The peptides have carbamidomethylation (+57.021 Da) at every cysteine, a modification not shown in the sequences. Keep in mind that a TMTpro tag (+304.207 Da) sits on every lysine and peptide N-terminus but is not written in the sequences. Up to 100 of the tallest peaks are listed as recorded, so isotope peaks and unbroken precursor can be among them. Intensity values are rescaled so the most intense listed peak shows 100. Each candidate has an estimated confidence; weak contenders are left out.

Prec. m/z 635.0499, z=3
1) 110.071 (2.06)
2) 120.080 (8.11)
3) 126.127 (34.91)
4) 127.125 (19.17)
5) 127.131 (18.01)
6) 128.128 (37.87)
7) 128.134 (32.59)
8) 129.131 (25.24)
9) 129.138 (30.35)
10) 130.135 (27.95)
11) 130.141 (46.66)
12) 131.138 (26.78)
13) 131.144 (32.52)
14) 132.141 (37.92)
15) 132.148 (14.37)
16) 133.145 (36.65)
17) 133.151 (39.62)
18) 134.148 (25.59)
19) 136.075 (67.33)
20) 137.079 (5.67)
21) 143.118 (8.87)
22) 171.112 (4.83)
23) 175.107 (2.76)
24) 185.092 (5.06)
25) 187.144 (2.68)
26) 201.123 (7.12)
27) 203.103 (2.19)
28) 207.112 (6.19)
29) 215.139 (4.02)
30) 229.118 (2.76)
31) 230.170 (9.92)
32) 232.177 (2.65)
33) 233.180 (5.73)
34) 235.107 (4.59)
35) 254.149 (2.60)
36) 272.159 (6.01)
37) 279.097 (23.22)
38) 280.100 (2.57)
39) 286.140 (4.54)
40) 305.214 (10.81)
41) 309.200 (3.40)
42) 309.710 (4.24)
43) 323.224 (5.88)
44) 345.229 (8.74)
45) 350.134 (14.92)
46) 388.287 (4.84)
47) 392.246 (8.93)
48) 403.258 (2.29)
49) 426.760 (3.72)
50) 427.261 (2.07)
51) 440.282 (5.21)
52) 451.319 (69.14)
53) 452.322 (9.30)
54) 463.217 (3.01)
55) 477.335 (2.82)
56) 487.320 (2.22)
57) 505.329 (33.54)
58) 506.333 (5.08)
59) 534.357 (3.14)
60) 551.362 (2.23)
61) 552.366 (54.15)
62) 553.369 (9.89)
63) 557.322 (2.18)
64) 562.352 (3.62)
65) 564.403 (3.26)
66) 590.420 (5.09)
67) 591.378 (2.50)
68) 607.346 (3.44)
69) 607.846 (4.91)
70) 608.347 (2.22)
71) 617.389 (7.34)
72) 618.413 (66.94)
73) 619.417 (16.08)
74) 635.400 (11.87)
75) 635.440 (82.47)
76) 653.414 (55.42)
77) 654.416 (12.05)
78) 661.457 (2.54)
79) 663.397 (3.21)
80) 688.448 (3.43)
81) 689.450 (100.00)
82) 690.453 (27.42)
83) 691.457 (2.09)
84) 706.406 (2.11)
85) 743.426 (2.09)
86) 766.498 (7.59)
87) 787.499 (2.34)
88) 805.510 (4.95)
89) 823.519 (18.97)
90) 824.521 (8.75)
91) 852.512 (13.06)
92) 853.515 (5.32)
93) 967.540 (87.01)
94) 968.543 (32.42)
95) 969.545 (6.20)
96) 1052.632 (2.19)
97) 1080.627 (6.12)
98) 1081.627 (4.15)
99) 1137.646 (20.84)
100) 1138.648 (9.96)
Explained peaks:
- 451.32: y1 +K
- 552.37: y2 +T
- 653.41: y3 +T
- 766.50: y4 +L
- 823.52: y5 +G
- 607.85: y8²⁺ +YDL
- 392.25: b1 +S
- 505.33: b2 +L
- 618.41: b3 +L
- 689.45: b4 +A
- 852.51: b5 +Y
- 967.54: b6 +D
- 1080.63: b7 +L
- 1137.65: b8 +G
- 534.36: y2-H2O
- 635.40: y3-H2O
- 805.51: y5-H2O
- 403.26: y5-H2O²⁺
- 487.32: b2-H2O
- 477.34: a2
- 590.42: a3
- 661.46: a4
- 824.52: a5
- 1052.63: a7
- 143.12: internal LG-CO
- 171.11: internal LG
- 175.11: internal TT-CO
- 185.09: internal TT-H2O
- 187.14: internal LT-CO
- 201.12: internal DL-CO
- 203.10: internal TT
- 207.11: internal AY-CO
- 215.14: internal LT
- 229.12: internal DL
- 235.11: internal AY
- 254.15: internal GLT-H2O
- 272.16: internal GLT
- 279.10: internal YD
- 286.14: internal DLG
- 350.13: internal AYD
- 463.22: internal LAYD
- 136.08: imm. Y
- 305.21: whole tag
- 126.13: reporter
- 127.13: reporter
- 127.13: reporter
- 128.13: reporter
- 128.13: reporter
- 129.13: reporter
- 129.14: reporter
- 130.14: reporter
- 130.14: reporter
- 131.14: reporter
- 131.14: reporter
- 132.14: reporter
- 132.15: reporter
- 133.15: reporter
- 133.15: reporter
- 134.15: reporter
- 137.08: imm. Y+i
- 280.10: internal YD+i
- 452.32: y1+i
- 506.33: b2+i
- 553.37: y2+i
- 608.35: y8²⁺+i
- 619.42: b3+i
- 654.42: y3+i
- 690.45: b4+i
- 691.46: b4+2i
- 853.52: b5+i
- 968.54: b6+i
- 969.55: b6+2i
- 1081.63: b7+i
- 1138.65: b8+i
Suggested sequence: SLLAYDLGLTTK
Estimated probability: 99%
Error: -2.3 ppm
Explained intensity: 88%
Cleavages seen: 11 of 11

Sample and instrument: Sample species: Homo sapiens. Enzymatic digestion was performed using trypsin. MS instrument: Orbitrap Exploris 480 | fragmentation: HCD.